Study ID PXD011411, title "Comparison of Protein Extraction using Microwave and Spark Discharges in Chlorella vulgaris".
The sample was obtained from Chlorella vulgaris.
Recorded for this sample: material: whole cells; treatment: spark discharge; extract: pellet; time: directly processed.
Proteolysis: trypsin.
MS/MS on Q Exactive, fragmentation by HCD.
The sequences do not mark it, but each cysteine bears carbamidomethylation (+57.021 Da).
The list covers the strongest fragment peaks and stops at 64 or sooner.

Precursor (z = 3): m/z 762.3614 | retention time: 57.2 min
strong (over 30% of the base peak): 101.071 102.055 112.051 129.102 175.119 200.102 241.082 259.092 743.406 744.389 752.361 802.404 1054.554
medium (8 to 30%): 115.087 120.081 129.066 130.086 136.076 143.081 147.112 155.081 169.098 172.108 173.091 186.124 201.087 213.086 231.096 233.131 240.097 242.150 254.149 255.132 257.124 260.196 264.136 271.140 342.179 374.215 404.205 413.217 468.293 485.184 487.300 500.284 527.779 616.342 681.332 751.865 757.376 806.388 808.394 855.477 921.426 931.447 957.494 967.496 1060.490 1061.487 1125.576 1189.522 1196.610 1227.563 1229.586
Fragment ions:
m/z 101.071: a1
m/z 102.055: imm E
m/z 172.108: a2
m/z 175.119: y1
m/z 200.102: b2
m/z 271.140: internal QAA
m/z 374.215: y3
m/z 487.300: y4
m/z 616.342: y5
m/z 802.404: y7
m/z 808.394: b7-NH3
m/z 931.447: y8
m/z 967.496: b9
m/z 1060.490: y9
m/z 1189.522: y10
ID: QALQQQQAAEEEEGEELQAR (almost certain)
PTMs: none; Formula: C92H149N29O39; Monoisotopic mass: 2284.0567 Da; Share of listed intensity explained: 29%; Cleavages seen: 10 of 19; Protein match: Uncharacterized protein (D9Q98_000496, A0A9D4Z174); Protein positions: 194-213; Observed mass: 2284.062 Da; Order not shown by the fragments: Q1-A2, L3-A9, G14-E15, Q18-A19